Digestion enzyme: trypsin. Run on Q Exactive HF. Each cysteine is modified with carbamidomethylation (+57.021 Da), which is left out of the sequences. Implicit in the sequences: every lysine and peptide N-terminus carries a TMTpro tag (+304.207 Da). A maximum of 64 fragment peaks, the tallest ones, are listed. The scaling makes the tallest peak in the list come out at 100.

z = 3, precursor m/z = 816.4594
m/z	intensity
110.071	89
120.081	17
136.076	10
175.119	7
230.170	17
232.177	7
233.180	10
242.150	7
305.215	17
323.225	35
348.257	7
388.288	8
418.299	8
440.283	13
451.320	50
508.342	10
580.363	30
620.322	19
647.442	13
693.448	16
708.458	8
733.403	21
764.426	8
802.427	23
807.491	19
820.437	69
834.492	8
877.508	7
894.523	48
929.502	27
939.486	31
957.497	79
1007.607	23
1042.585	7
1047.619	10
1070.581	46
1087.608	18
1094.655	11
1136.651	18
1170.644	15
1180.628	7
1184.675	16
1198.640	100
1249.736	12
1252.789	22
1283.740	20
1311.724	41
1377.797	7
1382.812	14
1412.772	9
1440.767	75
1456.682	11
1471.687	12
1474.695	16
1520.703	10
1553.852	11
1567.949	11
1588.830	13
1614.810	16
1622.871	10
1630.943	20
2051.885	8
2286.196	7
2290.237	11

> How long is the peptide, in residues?
It contains 16 residues.

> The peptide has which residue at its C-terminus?
It is lysine (K).

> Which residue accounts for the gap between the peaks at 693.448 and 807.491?
A residue mass of 114.043, that of asparagine (N), matches the observed gap of 114.043.

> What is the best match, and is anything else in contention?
{"EGEISHLQLEISNLEK": "99%"}

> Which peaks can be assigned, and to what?
110.07,imm(H)
242.15,internal LQ
305.22,cleaved tag
451.32,y1
580.36,y2
620.32,b3
693.45,y3
733.40,b4
802.43,b5-18
807.49,y4
820.44,b5
894.52,y5
929.50,a6
939.49,b6-18
957.50,b6
1007.61,y6
1042.59,a7
1070.58,b7
1136.65,y7
1170.64,a8
1180.63,b8-18
1198.64,b8
1249.74,y8
1311.72,b9
1377.80,y9
1412.77,a10
1440.77,b10
1553.85,b11
1622.87,b12-18